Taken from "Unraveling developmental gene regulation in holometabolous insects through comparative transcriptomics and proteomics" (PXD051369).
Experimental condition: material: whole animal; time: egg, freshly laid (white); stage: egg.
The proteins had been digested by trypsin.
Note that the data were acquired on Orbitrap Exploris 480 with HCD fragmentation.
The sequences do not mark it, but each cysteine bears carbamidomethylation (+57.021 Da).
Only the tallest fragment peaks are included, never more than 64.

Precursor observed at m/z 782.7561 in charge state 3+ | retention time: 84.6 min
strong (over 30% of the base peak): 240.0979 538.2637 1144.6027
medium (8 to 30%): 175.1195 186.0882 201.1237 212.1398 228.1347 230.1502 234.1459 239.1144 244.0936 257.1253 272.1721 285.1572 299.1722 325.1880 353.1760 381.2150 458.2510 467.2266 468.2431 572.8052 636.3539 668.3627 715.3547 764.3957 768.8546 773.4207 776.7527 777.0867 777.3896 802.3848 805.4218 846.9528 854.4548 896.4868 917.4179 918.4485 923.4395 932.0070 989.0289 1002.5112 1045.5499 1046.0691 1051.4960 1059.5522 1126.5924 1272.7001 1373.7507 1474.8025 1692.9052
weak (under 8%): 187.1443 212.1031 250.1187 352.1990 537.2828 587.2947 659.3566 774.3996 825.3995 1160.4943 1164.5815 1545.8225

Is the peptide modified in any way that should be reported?
None to report.

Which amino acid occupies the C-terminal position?
K, lysine.

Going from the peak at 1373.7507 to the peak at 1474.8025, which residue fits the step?
The gap comes to 101.0518. The residue that fits is threonine (T), residue mass 101.0477.

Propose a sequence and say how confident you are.
* QQINAVFATTKPEIHSLSFSK (0.99)

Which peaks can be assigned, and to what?
186.0882: int NA, 201.1237: int SL, 212.1398: int TK-H2O, 228.1347: int IN, 230.1502: int TK, 234.1459: y(2), 239.1144: b(2)-H2O, 240.0979: b(2)-NH3, 257.1253: b(2), 285.1572: int NAV, 299.1722: int INA, 352.1990: b(3)-H2O, 381.2150: y(3), 467.2266: b(4)-NH3, 468.2431: y(4), 537.2828: b(5)-H2O, 538.2637: b(5)-NH3, 572.8052: y(10)^2, 636.3539: b(6)-H2O, 668.3627: y(6), 773.4207: y(14)^2, 776.7527: parent-H2O^3, 777.0867: parent-NH3^3, 805.4218: y(7), 846.9528: y(15)^2, 854.4548: b(8)-H2O, 896.4868: y(16)^2, 932.0070: y(17)^2, 989.0289: y(18)^2, 1126.5924: y(10)-H2O, 1144.6027: y(10), 1272.7001: y(11), 1373.7507: y(12), 1474.8025: y(13), 1545.8225: y(14), 1692.9052: y(15)

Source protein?
Vitellogenin (VG, Q27309), residues 1248 to 1268; the same sequence is also encoded elsewhere (other genes: 1).

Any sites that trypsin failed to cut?
The peptide contains none.

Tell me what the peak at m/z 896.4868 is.
Assignment for m/z 896.4868: y(16)^2, i.e. the last 16 residues (VFATTKPEIHSLSFSK), charge 2+.